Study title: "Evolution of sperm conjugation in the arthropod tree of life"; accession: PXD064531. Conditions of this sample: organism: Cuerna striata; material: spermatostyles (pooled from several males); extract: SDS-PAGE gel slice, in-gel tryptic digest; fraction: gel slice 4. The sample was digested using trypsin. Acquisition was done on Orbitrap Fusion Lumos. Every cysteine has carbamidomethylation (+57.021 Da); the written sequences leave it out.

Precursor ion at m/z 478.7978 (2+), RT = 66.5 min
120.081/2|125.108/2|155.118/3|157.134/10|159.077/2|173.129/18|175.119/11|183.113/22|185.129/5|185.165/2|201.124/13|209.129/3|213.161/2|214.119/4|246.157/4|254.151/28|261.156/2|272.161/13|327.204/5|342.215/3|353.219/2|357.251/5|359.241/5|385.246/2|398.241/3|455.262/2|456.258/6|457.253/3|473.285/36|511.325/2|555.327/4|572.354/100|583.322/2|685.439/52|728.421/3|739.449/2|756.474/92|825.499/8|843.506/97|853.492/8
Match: LSAIVNLAR, probability 99%
PTMs: none | Calculated mass: 955.5815 Da | Share of listed intensity explained: 94% | Backbone bonds with an ion: 8 of 8 | Measured neutral mass: 955.581 Da
Explained peaks:
- 175.119: y1
- 246.157: y2
- 359.241: y3
- 473.285: y4
- 572.354: y5
- 685.439: y6
- 756.474: y7
- 843.506: y8
- 201.124: b2
- 272.161: b3
- 385.246: b4
- 342.215: y3-NH3
- 456.258: y4-NH3
- 555.327: y5-NH3
- 739.449: y7-NH3
- 825.499: y8-H2O
- 183.113: b2-H2O
- 254.151: b3-H2O
- 173.129: a2
- 357.251: a4
- 157.134: internal-AI-CO
- 159.077: internal-SA
- 185.129: internal-AI
- 185.165: internal-IV-CO
- 213.161: internal-IV
- 214.119: internal-VN
- 327.204: internal-IVN
- 398.241: internal-AIVN